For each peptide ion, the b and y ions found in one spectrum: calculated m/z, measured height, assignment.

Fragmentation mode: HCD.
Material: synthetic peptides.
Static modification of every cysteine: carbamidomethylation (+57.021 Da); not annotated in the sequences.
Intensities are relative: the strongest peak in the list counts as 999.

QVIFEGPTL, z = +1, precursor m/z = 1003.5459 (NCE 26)
228.134 325 b2
330.202 591 y3
341.218 583 b3
387.224 643 y4
488.287 260 b4
516.266 470 y5
617.329 832 b5
663.335 999 y6
674.351 576 b6
776.419 403 y7
872.451 198 b8

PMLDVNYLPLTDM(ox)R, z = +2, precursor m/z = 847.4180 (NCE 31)
175.119 40 y1
229.101 694 b2
322.154 311 y2
342.185 232 b3
431.229 9 y7(2+)
437.181 49 y3
457.212 944 b4
538.229 70 y4
556.280 203 b5
651.313 38 y5
670.323 118 b6
733.371 8 y12(2+)
748.366 999 y6
833.386 151 b7
861.450 391 y7
946.470 56 b8
1024.513 251 y8
1043.523 8 b9
1138.556 416 y9
1156.607 24 b10
1237.625 158 y10
1352.651 154 y11
1465.736 107 y12
1596.776 12 y13

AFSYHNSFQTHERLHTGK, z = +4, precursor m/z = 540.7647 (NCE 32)
147.113 340 y1
204.134 144 y2
219.113 200 b2
305.182 130 y3
442.241 35 y4
489.267 102 y8(2+)
539.791 103 y9(2+)
564.617 675 y14(3+)
603.821 120 y10(2+)
618.971 165 y15(3+)
647.982 999 y16(3+)
660.791 111 b11(2+)
677.355 133 y11(2+)
697.005 353 y17(3+)
711.426 36 y6
720.871 156 y12(2+)
725.313 502 b12(2+)
777.892 450 y13(2+)
840.469 40 y7
846.422 213 y14(2+)
927.953 23 y15(2+)

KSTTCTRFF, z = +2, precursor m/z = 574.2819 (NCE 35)
166.086 999 y1
216.134 120 b2
313.155 44 y2
317.182 97 b3
469.256 77 y3
491.742 104 b8(2+)
570.303 55 y4
730.334 144 y5
831.382 222 y6
932.429 272 y7
982.477 109 b8
1019.461 591 y8

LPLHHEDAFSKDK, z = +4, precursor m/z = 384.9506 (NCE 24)
147.113 55 y1
211.144 49 b2
243.134 26 b6(3+)
262.140 33 y2
312.671 21 y5(2+)
348.190 52 y6(2+)
359.505 25 y9(3+)
405.191 32 y10(3+)
405.703 13 y7(2+)
421.711 17 b7(2+)
442.886 104 y11(3+)
475.237 999 y12(3+)
477.267 90 y4
538.754 89 y9(2+)
607.283 160 y10(2+)
624.335 49 y5
663.826 76 y11(2+)
695.372 33 y6
810.399 23 y7
939.442 15 y8
1076.501 15 y9

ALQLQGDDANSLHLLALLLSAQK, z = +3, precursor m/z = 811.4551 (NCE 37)
147.113 198 y1
185.128 143 b2
275.171 194 y2
313.187 999 b3
346.208 280 y3
426.271 93 b4
433.241 498 y4
546.325 267 y5
603.882 104 y11(2+)
659.409 191 y6
772.493 124 y7
796.480 43 y15(2+)
843.530 250 y8
853.994 42 y16(2+)
940.018 119 y18(2+)
956.614 293 y9
1060.589 36 y20(2+)
1069.698 201 y10
1206.757 207 y11
1319.841 43 y12
1406.873 40 y13